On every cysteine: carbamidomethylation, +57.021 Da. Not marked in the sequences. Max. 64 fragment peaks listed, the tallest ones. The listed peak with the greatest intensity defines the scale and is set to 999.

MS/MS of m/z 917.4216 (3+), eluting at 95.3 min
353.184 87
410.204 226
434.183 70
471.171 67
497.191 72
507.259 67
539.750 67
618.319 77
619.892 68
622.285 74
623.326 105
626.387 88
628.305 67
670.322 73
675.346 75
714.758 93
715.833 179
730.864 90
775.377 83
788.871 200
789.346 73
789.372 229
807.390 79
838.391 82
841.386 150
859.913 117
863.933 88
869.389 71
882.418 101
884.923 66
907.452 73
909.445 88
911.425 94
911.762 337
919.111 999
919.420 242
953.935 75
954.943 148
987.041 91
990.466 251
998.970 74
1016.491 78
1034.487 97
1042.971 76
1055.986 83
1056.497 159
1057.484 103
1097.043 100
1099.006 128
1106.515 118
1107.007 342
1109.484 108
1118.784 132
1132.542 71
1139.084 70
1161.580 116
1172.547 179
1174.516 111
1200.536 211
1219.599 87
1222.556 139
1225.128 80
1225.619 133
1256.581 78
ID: (-17.03)-QQLGETMAHEIAHFWFGNYVTCK
Certainty: very high
PTMs: cyclisation to pyroglutamate on the N-terminus
Formula: C125H176N32O35S2
Theoretical neutral mass: 2749.2417 Da
Mass error: +0.5 ppm
Backbone bonds with an ion: 11 of 22
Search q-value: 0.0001
Measured neutral mass: 2749.243 Da
Order not shown by the fragments: Q1-L3, H9-F14, W15-F16, G17-N18, V20-T21, C22-K23
Peak assignments:
353.184 b3
410.204 b4
507.259 y4
622.285 b6-H2O
670.322 y5
788.871 b14++
789.372 b14++ 13C
841.386 y7
911.425 p-H2O+++
911.762 p-NH3+++
954.943 y15++
990.466 y16++
1055.986 y17++
1056.497 y17++ 13C
1106.515 y18++
1174.516 y9
1222.556 b21++

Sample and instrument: Biological source: Adineta vaga. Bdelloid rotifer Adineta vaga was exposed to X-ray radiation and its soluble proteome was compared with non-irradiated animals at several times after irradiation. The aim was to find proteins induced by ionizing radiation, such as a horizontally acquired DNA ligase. The protein sample was treated with trypsin for digestion. The peptides were measured on timsTOF Pro.